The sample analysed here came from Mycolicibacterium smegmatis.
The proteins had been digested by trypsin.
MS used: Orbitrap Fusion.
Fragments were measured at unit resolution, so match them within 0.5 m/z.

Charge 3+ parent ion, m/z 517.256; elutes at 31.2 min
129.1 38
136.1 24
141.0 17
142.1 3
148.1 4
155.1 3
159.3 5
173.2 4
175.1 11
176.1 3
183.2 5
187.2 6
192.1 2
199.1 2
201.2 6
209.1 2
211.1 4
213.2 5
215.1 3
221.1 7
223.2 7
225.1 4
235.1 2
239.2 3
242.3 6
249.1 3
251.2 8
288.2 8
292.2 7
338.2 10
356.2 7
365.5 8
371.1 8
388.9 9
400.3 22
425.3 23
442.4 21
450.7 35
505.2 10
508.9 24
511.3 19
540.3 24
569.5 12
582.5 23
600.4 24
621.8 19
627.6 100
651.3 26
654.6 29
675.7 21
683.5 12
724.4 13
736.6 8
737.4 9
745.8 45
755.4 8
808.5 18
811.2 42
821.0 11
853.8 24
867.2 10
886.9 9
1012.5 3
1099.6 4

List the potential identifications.
  EAHISC(cam)GAALDHLR: firm

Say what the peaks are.
a2+ (173.2), y1+ (175.1), b2-H2O+ (183.2), b2+ (201.2), y3++ (213.2), y2+ (288.2), b3+ (338.2), y3+ (425.3), y12+++ (450.7), prec-H2O+++ (511.3), y4+ (540.3), y12++ (675.7), y6+ (724.4), b7-H2O+ (737.4), b7+ (755.4), y9+ (1012.5), y10+ (1099.6)